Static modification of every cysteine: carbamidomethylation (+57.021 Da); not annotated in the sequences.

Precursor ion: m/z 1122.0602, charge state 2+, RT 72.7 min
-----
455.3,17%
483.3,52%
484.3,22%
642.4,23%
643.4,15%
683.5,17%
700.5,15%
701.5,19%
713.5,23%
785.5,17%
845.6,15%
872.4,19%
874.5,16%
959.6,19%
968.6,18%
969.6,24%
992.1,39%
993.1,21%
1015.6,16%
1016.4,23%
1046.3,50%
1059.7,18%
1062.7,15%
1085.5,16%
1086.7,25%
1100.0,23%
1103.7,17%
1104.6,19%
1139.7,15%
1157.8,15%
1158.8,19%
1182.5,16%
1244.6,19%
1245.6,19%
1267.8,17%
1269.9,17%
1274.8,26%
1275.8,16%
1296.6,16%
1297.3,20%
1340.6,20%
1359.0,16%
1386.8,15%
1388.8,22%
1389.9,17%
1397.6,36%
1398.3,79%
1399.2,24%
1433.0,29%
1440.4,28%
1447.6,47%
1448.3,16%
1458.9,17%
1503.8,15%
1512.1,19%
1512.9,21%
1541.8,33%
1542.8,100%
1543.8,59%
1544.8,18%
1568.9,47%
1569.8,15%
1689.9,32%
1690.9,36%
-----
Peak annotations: {"y11": 1274.8, "y13": 1458.9, "b8": 785.5, "b10": 969.6, "b15": 1512.9, "y6-H2O": 713.5, "y11 isotope": 1275.8}
Top candidate: GAAVDAHYALEAMVLEVEQAR, probability 60%

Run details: Species: Cutibacterium granulosum DSM 20700. Enzymatic digestion was performed using trypsin. For these measurements the instrument was Orbitrap Fusion Lumos and fragmentation was done by CID. Fragment m/z values are accurate only to about 0.5.